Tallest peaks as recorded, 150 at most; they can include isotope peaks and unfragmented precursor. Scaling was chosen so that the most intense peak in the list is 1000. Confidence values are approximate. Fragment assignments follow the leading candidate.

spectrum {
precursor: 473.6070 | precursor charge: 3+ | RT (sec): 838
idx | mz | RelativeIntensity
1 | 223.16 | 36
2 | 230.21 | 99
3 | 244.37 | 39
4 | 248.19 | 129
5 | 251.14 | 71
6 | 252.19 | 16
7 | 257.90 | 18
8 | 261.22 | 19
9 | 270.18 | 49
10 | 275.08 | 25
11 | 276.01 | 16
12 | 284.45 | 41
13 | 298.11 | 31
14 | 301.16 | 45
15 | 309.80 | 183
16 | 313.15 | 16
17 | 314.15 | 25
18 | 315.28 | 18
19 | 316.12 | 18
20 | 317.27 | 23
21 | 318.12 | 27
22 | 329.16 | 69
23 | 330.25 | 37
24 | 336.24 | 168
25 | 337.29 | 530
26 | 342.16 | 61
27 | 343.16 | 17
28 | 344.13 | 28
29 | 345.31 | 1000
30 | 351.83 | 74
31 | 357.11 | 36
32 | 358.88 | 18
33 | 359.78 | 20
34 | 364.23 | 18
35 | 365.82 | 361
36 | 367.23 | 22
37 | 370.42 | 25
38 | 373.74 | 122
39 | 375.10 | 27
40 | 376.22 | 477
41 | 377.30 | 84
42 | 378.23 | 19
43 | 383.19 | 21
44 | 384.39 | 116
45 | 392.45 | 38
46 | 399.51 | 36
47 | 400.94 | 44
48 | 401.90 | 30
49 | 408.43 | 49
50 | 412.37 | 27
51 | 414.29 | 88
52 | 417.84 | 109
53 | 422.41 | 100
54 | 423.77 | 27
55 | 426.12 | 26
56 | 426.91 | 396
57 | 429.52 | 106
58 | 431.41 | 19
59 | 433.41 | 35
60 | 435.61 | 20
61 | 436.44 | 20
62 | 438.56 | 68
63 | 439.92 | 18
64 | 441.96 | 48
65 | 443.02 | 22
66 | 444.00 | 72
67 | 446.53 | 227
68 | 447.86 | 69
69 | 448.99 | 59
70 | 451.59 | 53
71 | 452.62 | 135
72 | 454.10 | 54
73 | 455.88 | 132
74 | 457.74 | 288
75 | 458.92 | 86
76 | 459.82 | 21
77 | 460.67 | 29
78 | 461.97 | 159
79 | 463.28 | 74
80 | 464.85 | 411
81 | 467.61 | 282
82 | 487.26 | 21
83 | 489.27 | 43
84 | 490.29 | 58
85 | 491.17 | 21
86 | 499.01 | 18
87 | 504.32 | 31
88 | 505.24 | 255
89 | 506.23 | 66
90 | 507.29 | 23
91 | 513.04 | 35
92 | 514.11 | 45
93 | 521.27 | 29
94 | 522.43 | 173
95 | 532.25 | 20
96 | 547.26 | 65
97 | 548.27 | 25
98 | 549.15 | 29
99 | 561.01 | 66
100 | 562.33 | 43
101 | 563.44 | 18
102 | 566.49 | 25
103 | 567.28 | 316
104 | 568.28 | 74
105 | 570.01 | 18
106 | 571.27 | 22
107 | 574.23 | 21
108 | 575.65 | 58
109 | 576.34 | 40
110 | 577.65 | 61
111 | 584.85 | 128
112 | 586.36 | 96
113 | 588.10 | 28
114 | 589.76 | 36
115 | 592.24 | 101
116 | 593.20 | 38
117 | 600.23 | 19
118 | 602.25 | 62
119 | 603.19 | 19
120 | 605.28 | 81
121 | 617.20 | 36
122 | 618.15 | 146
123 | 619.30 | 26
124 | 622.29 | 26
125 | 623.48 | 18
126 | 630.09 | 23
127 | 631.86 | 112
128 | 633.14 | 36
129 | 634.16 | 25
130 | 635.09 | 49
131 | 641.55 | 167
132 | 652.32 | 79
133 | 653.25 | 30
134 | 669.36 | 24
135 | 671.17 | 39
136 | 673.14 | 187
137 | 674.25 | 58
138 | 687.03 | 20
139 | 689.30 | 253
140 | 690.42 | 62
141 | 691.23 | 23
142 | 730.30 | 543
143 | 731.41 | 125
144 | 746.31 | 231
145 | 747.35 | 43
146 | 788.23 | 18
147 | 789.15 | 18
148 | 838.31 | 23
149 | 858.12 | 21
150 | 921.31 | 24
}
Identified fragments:
y1 376.22
y2 505.24
y3 592.24
y4 689.30
y4 2+ 345.31
y5 2+ 426.91
b1 367.23
b2 454.10
b3 567.28
b4 730.30
b4 2+ 365.82
b5 2+ 414.29
b6 2+ 457.74
b7 2+ 522.43
y4-H2O 2+ 336.24
y5-H2O 2+ 417.84
precursor-H2O 3+ 467.61
y1 M+1 377.30
y2 M+1 506.23
b3 M+1 568.28
y3 M+1 593.20
y4 M+1 690.42
b4 M+1 731.41
Best match: (tmt)-HSIYPSEK(tmt)
Confidence: 95%
Modifications: a TMT 6/10/11-plex tag on the N-terminus and a TMT 6/10/11-plex tag on K8; Chemical formula: C59[13C]8H105N13[15N]2O18; Calculated monoisotopic mass: 1417.7971 Da; Error: +1.5 ppm; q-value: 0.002; Taxon: Homo sapiens; Observed mass: 1417.799 Da; Order not shown by the fragments: none

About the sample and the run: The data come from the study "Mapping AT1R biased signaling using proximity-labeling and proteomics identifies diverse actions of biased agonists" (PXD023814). The sample comes from Homo sapiens. Sample conditions: material: cells (streptavidin-enriched proximity-labeled proteins); genotype: doxycycline-inducible AT1R-APEX overexpression; extract: biotin-streptavidin enrichment; method: TMT multiplexed labeling, Orbitrap. The enzyme used for digestion was trypsin. Acquired with CID fragmentation. Expect fragment mass errors of up to 0.5 m/z.